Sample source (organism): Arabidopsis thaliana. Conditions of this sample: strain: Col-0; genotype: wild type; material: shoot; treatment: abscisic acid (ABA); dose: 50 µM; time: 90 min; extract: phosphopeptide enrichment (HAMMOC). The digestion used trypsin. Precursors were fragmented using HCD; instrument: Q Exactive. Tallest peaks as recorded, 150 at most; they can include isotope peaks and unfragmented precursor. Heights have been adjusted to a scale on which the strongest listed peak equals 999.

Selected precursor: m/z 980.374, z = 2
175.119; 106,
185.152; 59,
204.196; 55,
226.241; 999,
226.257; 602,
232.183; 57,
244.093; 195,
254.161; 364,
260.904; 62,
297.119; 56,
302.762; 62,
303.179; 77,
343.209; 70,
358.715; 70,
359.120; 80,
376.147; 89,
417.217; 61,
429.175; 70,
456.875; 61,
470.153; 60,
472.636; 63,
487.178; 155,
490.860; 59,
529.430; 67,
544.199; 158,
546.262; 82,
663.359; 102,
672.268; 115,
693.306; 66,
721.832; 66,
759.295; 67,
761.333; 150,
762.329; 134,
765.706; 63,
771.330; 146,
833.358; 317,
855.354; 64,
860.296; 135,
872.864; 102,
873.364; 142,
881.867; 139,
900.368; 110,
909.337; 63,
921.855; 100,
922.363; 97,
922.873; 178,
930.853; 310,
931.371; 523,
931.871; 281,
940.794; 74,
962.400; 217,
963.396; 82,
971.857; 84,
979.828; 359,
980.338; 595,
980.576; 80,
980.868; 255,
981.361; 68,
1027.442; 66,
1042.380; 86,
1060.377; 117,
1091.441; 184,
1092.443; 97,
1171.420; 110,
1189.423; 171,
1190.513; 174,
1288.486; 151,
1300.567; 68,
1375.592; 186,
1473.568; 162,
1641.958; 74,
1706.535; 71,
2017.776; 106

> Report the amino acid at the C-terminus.
Residue: arginine (R).

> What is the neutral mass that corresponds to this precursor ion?
1958.733 Da [(m/z − 1.00728) × 2].

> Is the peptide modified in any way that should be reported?
Yes. On the peptide: phosphorylation on S11 and oxidation on M12.

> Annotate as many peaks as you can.
m/z 175.119: y1
m/z 303.179: y2
m/z 417.217: y3
m/z 546.262: y4
m/z 693.306: y5
m/z 860.296: y6
m/z 1060.377: y8
m/z 1189.423: y9
m/z 1288.486: y10
m/z 1473.568: y12
m/z 244.093: b2
m/z 359.120: b3
m/z 487.178: b4
m/z 544.199: b5
m/z 771.330: b7
m/z 900.368: b8
m/z 833.358: y7-H3PO4
m/z 962.400: y8-H3PO4
m/z 1091.441: y9-H3PO4
m/z 1171.420: y9-H2O
m/z 1190.513: y10-H3PO4
m/z 1375.592: y12-H3PO4
m/z 470.153: b4-NH3
m/z 971.857: parent-NH3++
m/z 429.175: int. QDQG
m/z 963.396: y8-H3PO4 isotope
m/z 1092.443: y9-H3PO4 isotope

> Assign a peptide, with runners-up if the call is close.
DQDQGQVEEAS(ph)M(ox)ENQR - 99%

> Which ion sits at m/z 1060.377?
You are looking at y8 at m/z 1060.377, which corresponds to the last 8 residues (EASMENQR), charge 1+.